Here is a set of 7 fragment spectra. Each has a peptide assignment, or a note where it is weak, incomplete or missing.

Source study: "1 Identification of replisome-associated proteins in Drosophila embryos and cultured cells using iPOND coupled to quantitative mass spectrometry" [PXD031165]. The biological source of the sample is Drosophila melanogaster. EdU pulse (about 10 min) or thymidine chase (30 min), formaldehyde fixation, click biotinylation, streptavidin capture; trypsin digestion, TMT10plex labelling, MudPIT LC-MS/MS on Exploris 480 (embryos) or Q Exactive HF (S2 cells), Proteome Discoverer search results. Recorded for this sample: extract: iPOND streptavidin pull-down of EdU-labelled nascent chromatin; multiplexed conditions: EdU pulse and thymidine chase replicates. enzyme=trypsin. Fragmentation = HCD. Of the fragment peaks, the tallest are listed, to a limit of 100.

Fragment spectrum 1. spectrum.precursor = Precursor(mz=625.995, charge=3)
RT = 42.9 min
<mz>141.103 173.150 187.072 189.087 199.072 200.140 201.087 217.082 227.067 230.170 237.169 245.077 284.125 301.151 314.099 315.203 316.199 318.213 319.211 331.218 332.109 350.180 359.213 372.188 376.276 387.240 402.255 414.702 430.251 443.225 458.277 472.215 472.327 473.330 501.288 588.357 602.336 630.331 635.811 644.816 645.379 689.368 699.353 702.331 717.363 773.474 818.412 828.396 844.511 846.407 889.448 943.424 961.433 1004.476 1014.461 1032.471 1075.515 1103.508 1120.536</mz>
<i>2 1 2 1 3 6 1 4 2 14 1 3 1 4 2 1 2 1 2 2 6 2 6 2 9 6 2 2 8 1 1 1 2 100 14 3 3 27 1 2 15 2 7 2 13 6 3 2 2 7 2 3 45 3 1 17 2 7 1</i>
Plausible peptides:
1. EAAESEDAAK(+229.16)GDPK(+229.16) - more likely than not, 65%
Identified fragments: y1 at 376.276, y2 at 473.330, y2++ at 237.169, y3 at 588.357, y4 at 645.379, b2 at 201.087, b11++ at 644.816, b12++ at 702.331, b11-H2O++ at 635.811, internal SED-H2O at 314.099, internal SED at 332.109, intact tag at 230.170

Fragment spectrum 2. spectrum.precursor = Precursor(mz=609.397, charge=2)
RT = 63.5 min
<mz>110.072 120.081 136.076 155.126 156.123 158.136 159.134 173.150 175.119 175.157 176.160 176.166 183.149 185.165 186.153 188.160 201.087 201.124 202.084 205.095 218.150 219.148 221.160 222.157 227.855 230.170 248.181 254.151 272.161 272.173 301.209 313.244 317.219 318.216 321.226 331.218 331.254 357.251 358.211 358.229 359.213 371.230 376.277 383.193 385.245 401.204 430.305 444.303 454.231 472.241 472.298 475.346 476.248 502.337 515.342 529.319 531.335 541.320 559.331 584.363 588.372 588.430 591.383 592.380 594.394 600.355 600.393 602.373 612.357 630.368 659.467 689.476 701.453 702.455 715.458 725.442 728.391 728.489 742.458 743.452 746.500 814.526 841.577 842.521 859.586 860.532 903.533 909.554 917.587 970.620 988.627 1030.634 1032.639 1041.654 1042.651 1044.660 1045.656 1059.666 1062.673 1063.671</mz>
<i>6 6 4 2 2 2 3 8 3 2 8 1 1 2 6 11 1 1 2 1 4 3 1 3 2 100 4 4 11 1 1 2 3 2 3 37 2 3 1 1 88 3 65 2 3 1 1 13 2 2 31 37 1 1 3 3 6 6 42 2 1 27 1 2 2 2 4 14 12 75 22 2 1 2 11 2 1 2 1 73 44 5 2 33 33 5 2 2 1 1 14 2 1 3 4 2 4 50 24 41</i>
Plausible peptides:
1. (+229.16)-EISALVK(+229.16) - almost certain, 99%
Share of listed intensity explained: 73%
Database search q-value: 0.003
Identified fragments: y1 at 376.277, y2 at 475.346, y3 at 588.430, y4 at 659.467, y5 at 746.500, y6 at 859.586, b1 at 359.213, b2 at 472.298, b3 at 559.331, b4 at 630.368, b5 at 743.452, b6 at 842.521, y5-H2O at 728.489, y6-H2O at 841.577, b3-H2O at 541.320, b4-H2O at 612.357, b5-H2O at 725.442, a1 at 331.218, a2 at 444.303, a3 at 531.335, a4 at 602.373, a5 at 715.458, a6 at 814.526, precursor-H2O++ at 600.393, internal IS at 201.124, internal ISA-H2O at 254.151, internal ISA at 272.161, internal SALV at 371.230, internal ISAL at 385.245, intact tag at 230.170

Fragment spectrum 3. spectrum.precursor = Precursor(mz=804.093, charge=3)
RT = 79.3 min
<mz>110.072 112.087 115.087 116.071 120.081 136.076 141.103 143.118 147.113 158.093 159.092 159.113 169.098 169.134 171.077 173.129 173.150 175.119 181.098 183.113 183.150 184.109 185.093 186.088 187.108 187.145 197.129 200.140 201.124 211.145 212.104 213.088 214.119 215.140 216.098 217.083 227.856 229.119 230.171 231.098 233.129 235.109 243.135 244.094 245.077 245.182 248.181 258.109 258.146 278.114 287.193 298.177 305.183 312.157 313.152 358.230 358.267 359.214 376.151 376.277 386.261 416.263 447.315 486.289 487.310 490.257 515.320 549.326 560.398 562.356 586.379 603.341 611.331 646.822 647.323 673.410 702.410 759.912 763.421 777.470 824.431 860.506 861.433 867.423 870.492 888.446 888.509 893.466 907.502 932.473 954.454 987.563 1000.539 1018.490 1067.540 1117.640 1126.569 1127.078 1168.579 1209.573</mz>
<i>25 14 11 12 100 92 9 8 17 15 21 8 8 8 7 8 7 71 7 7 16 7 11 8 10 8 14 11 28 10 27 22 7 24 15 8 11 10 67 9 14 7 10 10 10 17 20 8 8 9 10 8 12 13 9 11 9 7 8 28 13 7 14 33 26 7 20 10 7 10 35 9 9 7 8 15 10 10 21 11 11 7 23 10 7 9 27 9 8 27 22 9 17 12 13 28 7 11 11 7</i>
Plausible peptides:
1. (+229.16)-GVYVDEERDPLSANIFSLR with an M+1 precursor - more likely than not, 70%
Identified fragments: y1 at 175.119, y8 at 907.502, y10 at 1117.640, b1 at 287.193, b2 at 386.261, b3 at 549.326, b5 at 763.421, b9++ at 646.822, y1-NH3 at 158.093, a2 at 358.267, internal PLS at 298.177, immonium R-NH3 at 112.087, immonium F at 120.081, immonium Y at 136.076, intact tag at 230.171, b9++ M+1 at 647.323

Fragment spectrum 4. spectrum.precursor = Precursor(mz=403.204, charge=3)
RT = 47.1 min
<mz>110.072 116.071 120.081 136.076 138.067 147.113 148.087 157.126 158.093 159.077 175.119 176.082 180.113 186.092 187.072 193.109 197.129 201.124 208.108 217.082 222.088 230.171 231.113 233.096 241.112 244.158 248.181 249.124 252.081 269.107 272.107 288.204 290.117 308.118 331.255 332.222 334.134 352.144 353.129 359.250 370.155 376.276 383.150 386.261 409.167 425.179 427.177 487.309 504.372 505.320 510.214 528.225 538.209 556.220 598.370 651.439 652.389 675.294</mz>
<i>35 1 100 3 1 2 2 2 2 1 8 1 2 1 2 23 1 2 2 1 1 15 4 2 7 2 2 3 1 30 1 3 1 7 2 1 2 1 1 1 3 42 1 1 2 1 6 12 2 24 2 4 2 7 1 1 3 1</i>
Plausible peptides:
1. HMTGEFEK(+229.16) - almost certain, 99%
Share of listed intensity explained: 77%
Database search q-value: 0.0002
Identified fragments: y1 at 376.276, y2 at 505.320, y3 at 652.389, b2 at 269.107, b3 at 370.155, b4 at 427.177, b5 at 556.220, b6++ at 352.144, y1-NH3 at 359.250, y2-H2O at 487.309, y2-H2O++ at 244.158, b4-H2O at 409.167, b5-H2O at 538.209, a2 at 241.112, a5 at 528.225, internal TG at 159.077, internal GE at 187.072, internal MT at 233.096, internal MTG-H2O at 272.107, internal MTG at 290.117, immonium H at 110.072, immonium F at 120.081, intact tag at 230.171

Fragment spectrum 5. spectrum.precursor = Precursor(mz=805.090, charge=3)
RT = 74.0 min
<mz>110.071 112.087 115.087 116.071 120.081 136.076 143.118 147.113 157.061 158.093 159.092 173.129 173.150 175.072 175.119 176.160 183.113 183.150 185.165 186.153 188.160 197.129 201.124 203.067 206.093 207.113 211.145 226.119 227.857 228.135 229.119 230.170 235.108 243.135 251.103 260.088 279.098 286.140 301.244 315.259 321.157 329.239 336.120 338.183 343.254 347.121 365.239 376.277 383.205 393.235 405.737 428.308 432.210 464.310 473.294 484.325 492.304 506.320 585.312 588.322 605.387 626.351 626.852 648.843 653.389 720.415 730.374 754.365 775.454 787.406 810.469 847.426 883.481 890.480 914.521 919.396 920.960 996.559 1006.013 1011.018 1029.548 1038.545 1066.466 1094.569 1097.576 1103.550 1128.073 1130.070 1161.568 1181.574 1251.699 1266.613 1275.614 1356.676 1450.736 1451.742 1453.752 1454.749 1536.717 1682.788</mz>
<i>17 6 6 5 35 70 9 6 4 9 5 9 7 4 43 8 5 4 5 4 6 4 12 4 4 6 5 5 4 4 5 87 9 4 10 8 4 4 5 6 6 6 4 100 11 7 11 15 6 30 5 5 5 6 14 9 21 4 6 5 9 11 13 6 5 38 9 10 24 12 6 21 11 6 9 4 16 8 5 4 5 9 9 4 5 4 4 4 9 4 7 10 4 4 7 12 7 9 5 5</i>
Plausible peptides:
1. (+229.16)-YVIDYYDGGLVDK(+229.16)DYR with an M+1 precursor - almost certain, 99%
Share of listed intensity explained: 47%
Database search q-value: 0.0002
Identified fragments: y1 at 175.119, y2 at 338.183, y4 at 810.469, y4++ at 405.737, y9 at 1251.699, y9++ at 626.351, b1 at 393.235, b2 at 492.304, b3 at 605.387, b4 at 720.415, b5 at 883.481, b7 at 1161.568, b9 at 1275.614, y1-NH3 at 158.093, y2-NH3 at 321.157, a1 at 365.239, a2 at 464.310, internal GGL at 228.135, internal YDG at 336.120, internal DK(+229.16)D at 588.322, immonium R-NH3 at 112.087, immonium Y at 136.076, intact tag at 230.170, y9++ M+1 at 626.852

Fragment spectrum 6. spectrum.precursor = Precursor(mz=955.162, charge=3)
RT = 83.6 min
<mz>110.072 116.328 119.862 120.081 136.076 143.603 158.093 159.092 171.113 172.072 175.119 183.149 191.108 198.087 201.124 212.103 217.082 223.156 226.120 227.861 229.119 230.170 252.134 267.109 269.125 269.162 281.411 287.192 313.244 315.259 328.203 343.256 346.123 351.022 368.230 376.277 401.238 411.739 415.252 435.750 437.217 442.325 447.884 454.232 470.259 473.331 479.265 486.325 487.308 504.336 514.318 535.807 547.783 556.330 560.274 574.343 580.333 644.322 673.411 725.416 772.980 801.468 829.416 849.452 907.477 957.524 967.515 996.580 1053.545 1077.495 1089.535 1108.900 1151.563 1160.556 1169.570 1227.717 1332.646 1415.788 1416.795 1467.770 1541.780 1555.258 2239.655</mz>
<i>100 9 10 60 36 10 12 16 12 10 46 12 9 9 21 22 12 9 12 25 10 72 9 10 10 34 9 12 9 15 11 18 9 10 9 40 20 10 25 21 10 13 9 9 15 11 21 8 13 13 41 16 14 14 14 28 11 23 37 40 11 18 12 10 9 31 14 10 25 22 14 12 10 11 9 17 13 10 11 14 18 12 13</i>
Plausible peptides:
1. (+229.16)-SAVSVQSSLAMGAIYDFGSEEQK(+229.16) with an M+1 precursor - highly likely, 90%
Share of listed intensity explained: 28%
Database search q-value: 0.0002
Identified fragments: y1 at 376.277, y2 at 504.336, y5 at 849.452, y7 at 1053.545, b3 at 487.308, b4 at 574.343, b5 at 673.411, b6 at 801.468, y2-H2O at 486.325, b4-H2O at 556.330, b8-H2O at 957.524, internal SEE at 346.123, immonium F at 120.081, immonium Y at 136.076, intact tag at 230.170

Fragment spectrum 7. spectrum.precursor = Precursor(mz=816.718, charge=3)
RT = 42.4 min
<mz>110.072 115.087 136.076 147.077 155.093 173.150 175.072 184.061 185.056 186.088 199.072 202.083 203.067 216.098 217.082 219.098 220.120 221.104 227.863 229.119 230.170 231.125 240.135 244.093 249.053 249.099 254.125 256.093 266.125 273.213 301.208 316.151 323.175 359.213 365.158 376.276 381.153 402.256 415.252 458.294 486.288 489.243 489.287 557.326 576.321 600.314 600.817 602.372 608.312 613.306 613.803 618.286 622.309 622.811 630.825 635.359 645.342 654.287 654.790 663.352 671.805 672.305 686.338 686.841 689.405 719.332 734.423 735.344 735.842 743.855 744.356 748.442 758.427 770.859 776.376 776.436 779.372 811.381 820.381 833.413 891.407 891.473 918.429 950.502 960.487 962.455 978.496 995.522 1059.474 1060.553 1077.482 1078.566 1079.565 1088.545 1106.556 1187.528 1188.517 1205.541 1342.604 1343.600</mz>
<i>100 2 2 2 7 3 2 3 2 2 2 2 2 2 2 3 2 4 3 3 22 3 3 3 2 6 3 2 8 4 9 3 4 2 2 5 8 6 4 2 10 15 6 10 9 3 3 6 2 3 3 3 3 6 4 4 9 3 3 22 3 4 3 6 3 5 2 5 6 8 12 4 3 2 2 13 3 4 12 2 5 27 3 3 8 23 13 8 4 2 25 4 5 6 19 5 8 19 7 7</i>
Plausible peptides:
1. (+229.16)-ATSSSLDSQHQDAATTEGGRAE - almost certain, 99%
Share of listed intensity explained: 72%
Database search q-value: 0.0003
Identified fragments: y2 at 219.098, y5 at 489.243, y6 at 618.286, y7 at 719.332, y8 at 820.381, y10 at 962.455, y11 at 1077.482, y12 at 1205.541, y13 at 1342.604, y13++ at 671.805, b1 at 301.208, b2 at 402.256, b3 at 489.287, b4 at 576.321, b5 at 663.352, b6 at 776.436, b8 at 978.496, b9 at 1106.556, b10++ at 622.309, b11++ at 686.338, b12++ at 743.855, b13++ at 779.372, y11-H2O at 1059.474, y12-H2O at 1187.528, y12-NH3 at 1188.517, b5-H2O at 645.342, b6-H2O at 758.427, b8-H2O at 960.487, b9-H2O at 1088.545, b10-H2O++ at 613.306, b10-NH3++ at 613.803, b12-NH3++ at 735.344, b13-NH3++ at 770.859, a1 at 273.213, a5 at 635.359, a6 at 748.442, a8 at 950.502, a9 at 1078.566, internal SS-CO at 147.077, internal SS at 175.072, internal DS-H2O at 185.056, internal DS at 203.067, internal SQ at 216.098, internal LD at 229.119, internal QD at 244.093, internal QH at 266.125, internal SLD at 316.151, internal HQD at 381.153, immonium H at 110.072, intact tag at 230.170, y13++ M+1 at 672.305, b12-NH3++ M+1 at 735.842, b12++ M+1 at 744.356, a9 M+1 at 1079.565, y13 M+1 at 1343.600